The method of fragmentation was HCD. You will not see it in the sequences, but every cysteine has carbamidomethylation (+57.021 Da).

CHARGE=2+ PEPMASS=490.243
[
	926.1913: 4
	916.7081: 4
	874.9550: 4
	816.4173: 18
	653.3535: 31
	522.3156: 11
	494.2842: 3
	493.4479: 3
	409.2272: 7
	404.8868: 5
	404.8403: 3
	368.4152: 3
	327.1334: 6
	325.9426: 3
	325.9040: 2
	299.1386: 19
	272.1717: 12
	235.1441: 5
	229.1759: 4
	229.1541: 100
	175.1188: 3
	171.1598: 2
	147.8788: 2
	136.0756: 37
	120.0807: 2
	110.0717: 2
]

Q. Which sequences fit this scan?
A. YYMLHPR
ID confidence: high, 99%

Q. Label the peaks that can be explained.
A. imm. H 110.0717, imm. Y 136.0756, y1 175.1188, y2 272.1717, a2 299.1386, b2 327.1334, y3 409.2272, y4 522.3156, y5 653.3535, y6 816.4173

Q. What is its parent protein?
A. Zinc finger matrin-type protein 4 (ZMAT4, Q9H898), residues 45 to 51.

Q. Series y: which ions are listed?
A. y1, y2, y3, y4, y5 and y6.

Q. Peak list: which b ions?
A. b2.

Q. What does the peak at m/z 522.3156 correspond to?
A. Peak m/z 522.3156 -> y4: the last 4 residues (LHPR), charge 1+.